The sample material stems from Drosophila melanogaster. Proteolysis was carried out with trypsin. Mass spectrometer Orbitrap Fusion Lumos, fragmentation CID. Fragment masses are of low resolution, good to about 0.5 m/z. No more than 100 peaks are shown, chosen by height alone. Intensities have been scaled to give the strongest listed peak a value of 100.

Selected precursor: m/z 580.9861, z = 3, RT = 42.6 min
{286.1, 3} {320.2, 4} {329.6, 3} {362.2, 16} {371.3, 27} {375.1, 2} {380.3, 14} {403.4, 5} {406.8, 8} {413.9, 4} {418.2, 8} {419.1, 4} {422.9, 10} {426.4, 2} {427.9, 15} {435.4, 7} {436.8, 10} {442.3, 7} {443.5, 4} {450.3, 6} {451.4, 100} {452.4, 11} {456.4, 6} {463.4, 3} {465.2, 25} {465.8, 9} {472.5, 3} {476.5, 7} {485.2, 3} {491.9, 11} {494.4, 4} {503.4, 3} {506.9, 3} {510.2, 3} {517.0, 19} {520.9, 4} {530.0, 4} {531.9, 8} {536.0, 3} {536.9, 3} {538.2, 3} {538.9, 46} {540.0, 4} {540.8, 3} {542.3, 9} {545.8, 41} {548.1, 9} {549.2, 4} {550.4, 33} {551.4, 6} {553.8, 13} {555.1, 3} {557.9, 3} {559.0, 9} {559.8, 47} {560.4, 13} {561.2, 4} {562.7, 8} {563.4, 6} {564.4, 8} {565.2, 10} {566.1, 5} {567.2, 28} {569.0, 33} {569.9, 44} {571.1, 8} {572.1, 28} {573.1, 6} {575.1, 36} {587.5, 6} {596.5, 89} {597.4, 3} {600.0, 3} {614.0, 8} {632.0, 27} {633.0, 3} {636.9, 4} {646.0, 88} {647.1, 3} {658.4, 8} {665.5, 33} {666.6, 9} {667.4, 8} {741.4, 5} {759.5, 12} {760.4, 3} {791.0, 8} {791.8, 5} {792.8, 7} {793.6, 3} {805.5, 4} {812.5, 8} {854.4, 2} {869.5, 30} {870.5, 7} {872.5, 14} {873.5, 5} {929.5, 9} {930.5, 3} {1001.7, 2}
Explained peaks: y(1) 451.4; b(8)++ 596.5; b(9)++ 646.0; b(7)++ 538.9; p-H2O+++ 575.1; y(3) 665.5; y(2) 550.4; y(5) 869.5; b(6)++ 465.2; b(5)-H2O++ 427.9; b(4)++ 380.3; b(5) 872.5; b(4) 759.5; y(1) 13C 452.4; y(6)++ 491.9; b(5)++ 436.8; b(6) 929.5; y(3) 13C 666.6; y(7)++ 542.3; b(3) 658.4; y(4) 812.5; b(1) 442.3; y(5) 13C 870.5; y(2) 13C 551.4; b(4)-H2O 741.4; b(5) 13C 873.5; b(4) 13C 760.4; b(6) 13C 930.5
Possible sequences:
1) [TMTpro]-HESTLGM[Oxidation]DVK[TMTpro], 99%
Modifications: a TMTpro tag on the N-terminus, oxidation on M7 and a TMTpro tag on K10; Precursor mass error: -0.5 ppm; Intensity explained: 50%